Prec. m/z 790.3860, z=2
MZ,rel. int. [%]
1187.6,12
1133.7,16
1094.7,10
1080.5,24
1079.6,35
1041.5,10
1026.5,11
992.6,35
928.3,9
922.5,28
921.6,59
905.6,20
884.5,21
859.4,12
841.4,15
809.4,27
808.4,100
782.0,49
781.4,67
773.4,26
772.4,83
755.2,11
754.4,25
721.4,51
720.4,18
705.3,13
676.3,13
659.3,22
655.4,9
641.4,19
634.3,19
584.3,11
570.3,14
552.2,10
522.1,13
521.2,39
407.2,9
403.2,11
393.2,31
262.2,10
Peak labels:
262.2 y2
393.2 y3
521.2 y4
634.3 y5
721.4 y6
808.4 y7
921.6 y8
992.6 y9
1079.6 y10
705.3 y14 2+
659.3 b8
772.4 b9
859.4 b10
1187.6 b13
570.3 b7-H2O
641.4 b8-H2O
754.4 b9-H2O
841.4 b10-H2O
1041.5 b12-H2O
781.4 precursor-H2O 2+
522.1 y4 isotope
755.2 b9-H2O isotope
773.4 b9 isotope
809.4 y7 isotope
922.5 y8 isotope
1080.5 y10 isotope
Likeliest peptide: AVDGGTSALSSLQMSR
Confidence in the match: 99%
Mods: none | Calculated mass: 1578.7672 Da | Precursor error: -6.2 ppm | Matched intensity: 79% | Bonds covered: 10 of 15 | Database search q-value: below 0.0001 | From protein: ArsA/GET3 Anion-transporting ATPase-like domain-containing protein (AB1Y20_023638, A0AB34JGU9) | Position in protein: 358-373 | Organism: Prymnesium parvum | Residues whose order the peaks leave open: A1-V2, D3-T6, S15-R16

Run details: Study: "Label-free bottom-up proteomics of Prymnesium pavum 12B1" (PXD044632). The origin of the sample is Prymnesium parvum. Sample details: strain: 12B1; material: lyophilized cell pellet; extract: tryptic peptides (urea/SDS lysate). Enzymatic digestion was performed using trypsin. The spectra come from Orbitrap Fusion, and fragmentation was by CID. Fragment m/z values are accurate only to about 0.5.